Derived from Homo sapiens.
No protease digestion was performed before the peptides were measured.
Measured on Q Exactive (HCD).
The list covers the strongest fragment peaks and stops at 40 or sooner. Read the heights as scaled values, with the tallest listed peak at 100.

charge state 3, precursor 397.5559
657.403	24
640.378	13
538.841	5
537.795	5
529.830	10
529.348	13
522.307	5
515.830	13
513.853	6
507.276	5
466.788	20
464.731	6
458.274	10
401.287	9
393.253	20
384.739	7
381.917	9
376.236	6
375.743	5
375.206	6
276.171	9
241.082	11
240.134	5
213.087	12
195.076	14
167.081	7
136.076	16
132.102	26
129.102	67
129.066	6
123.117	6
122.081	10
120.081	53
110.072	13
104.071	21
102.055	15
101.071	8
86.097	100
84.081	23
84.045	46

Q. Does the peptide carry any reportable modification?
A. No, none to report.

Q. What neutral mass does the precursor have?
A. 1189.646 Da, obtained as 3 × (m/z − 1.00728).

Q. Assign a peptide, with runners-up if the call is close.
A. EEFKQQRLL
Certainty: very high, 99%
Close rivals: none in contention

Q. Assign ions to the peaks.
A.
84.045: imm. E-H2O
84.081: imm. K-NH3
86.097: imm. L/I
101.071: imm. Q
102.055: a1+
120.081: imm. F
132.102: y1+
241.082: b2-H2O+
276.171: FK internal
384.739: y6-NH3++
393.253: y6++
401.287: y3+
458.274: y7-NH3++
464.731: b7-H2O++
466.788: y7++
522.307: y8-H2O++
529.348: y4+
640.378: y5-NH3+
657.403: y5+